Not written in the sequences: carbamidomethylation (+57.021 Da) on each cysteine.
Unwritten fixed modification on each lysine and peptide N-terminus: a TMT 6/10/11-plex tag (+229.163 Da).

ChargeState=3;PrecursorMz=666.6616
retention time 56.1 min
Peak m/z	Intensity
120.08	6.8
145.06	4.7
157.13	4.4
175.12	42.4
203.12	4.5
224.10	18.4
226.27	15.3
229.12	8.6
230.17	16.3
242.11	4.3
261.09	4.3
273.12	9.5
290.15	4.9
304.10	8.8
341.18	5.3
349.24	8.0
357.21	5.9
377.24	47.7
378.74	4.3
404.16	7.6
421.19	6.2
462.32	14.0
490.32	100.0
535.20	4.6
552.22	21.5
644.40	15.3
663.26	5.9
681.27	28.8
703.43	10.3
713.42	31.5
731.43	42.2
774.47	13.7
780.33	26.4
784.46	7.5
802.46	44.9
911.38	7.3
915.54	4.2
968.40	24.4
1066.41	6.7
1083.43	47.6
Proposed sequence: FIPGSALN(+0.98)GMVEMMDR (firm)
Mods: deamidation on N8
Elemental formula: C83[13C]4H141N20[15N]O26S3
Theoretical neutral mass: 1996.9623 Da
Error: +0.3 ppm
Backbone bonds with an ion: 14 of 15
Source protein: Isoleucine--tRNA ligase, mitochondrial (IARS2, Q9NSE4)
Location: 501-516
Taxon: Homo sapiens
Stretches of unproven order: P3-G4
Assigned peaks: 120.08 is imm(F), 145.06 is GS internal, 175.12 is y1, 224.10 is PGS-H2O internal, 229.12 is LN(+0.98) internal, 230.17 is intact tag, 242.11 is PGS internal, 261.09 is EM internal, 273.12 is y2-NH3, 290.15 is y2, 304.10 is N(+0.98)GM internal, 349.24 is a1, 377.24 is b1, 404.16 is y3-NH3, 421.19 is y3, 462.32 is a2, 490.32 is b2, 535.20 is y4-NH3, 552.22 is y4, 644.40 is b4, 663.26 is y5-H2O, 681.27 is y5, 703.43 is a5, 713.42 is b5-H2O, 731.43 is b5, 774.47 is a6, 780.33 is y6, 784.46 is b6-H2O, 802.46 is b6, 911.38 is y7, 915.54 is b7, 968.40 is y8, 1066.41 is y9-NH3, 1083.43 is y9

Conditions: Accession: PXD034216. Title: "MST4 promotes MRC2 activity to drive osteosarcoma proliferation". The biological source of the sample is Homo sapiens. Experimental condition: strain: SaOS-2; material: osteosarcoma cells; tmt mix: MST4 overexpression and empty vector control, three replicates each. Enzyme: trypsin. The instrument in this experiment was Orbitrap Fusion; ions were fragmented by HCD.